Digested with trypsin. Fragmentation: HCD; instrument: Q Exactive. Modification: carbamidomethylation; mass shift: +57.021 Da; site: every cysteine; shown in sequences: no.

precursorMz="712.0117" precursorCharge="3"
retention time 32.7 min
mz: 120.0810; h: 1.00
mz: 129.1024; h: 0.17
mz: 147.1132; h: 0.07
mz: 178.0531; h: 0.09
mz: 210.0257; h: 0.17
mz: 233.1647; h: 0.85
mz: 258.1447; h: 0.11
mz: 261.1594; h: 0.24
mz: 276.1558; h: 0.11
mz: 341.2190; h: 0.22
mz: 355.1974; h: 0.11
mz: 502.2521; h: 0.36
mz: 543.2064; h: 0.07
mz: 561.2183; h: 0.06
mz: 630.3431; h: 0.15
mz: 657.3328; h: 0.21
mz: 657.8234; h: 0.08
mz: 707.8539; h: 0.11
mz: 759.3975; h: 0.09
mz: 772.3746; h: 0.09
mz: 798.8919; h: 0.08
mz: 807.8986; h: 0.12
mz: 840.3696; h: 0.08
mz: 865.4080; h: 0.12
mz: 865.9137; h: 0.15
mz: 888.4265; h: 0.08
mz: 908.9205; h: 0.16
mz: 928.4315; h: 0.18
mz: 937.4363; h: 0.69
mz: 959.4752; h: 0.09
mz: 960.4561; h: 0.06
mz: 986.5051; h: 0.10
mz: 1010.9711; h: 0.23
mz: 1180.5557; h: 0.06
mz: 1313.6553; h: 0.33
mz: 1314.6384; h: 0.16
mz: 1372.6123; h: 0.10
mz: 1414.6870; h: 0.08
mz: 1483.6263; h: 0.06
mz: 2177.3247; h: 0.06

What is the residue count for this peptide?
It has 19 residues.

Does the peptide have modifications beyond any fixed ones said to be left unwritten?
The answer is no.

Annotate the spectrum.
y1 +K 147.1132, y2 +E 276.1558, y4 +PE 502.2521, y5 +K 630.3431, y6 +E 759.3975, y7 +E 888.4265, y8 +A 959.4752, y11 +PEK 1313.6553, y11^2+ 657.3328, y12 +T 1414.6870, y12^2+ 707.8539, y13^2+ +E 772.3746, y14^2+ +A 807.8986, y16^2+ +SD 908.9205, y17^2+ +G 937.4363, y18^2+ +F 1010.9711, b2 +LF 261.1594, b16^2+ 865.4080, y1-H2O 129.1024, y2-H2O 258.1447, y14-H2O^2+ 798.8919, y17-H2O^2+ 928.4315, a2 233.1647, int PEK 355.1974, F immonium 120.0810, b16^2+ M+1 865.9137

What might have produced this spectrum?
LFGSDAETPEKAEEKPEEK
How sure: almost certain
Next best: none in contention

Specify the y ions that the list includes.
y1, y2, y4, y5, y6, y7, y8, y11, y12, y13, y14, y16, y17 and y18.

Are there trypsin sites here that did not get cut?
Number missed: 1, directly after K11.

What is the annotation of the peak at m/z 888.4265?
For m/z 888.4265, the assignment is y7: the last 7 residues (EEKPEEK), charge 1+.

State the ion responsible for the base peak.
The annotation at m/z 120.0810 is F immonium, which stands for the immonium ion of phenylalanine.